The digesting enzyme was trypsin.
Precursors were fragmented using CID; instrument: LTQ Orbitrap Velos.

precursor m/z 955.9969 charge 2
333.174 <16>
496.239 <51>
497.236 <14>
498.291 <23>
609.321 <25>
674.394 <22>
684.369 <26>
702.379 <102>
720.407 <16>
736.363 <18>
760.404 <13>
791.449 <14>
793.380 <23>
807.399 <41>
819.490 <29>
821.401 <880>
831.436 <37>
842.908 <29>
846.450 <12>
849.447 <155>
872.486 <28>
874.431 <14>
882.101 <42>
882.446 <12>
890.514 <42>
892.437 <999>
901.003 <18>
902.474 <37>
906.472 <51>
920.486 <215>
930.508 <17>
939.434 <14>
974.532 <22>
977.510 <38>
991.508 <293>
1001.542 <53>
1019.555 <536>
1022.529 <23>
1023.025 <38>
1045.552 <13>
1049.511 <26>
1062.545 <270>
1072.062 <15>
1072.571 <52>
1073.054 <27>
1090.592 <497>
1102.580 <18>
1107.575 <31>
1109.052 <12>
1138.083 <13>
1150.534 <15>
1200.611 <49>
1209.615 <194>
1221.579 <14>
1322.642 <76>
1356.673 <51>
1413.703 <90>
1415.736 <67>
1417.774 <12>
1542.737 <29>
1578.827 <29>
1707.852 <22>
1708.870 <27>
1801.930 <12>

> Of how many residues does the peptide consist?
The peptide has 18 residues.

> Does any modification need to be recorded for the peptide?
The answer is no.

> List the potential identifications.
LLAAEGFFAVAPDLYEGK (confident, 99%)

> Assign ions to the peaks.
- 333.174: y3
- 496.239: y4
- 609.321: y5
- 821.401: y7
- 892.437: y8
- 991.508: y9
- 1062.545: y10
- 1209.615: y11
- 1356.673: y12
- 1413.703: y13
- 1542.737: y14
- 807.399: y15 2+
- 842.908: y16 2+
- 498.291: b5
- 702.379: b7
- 849.447: b8
- 920.486: b9
- 1019.555: b10
- 1090.592: b11
- 1415.736: b14
- 1578.827: b15
- 1707.852: b16
- 874.431: y8-H2O
- 684.369: b7-H2O
- 831.436: b8-H2O
- 902.474: b9-H2O
- 1001.542: b10-H2O
- 1072.571: b11-H2O
- 1708.870: b16 iso1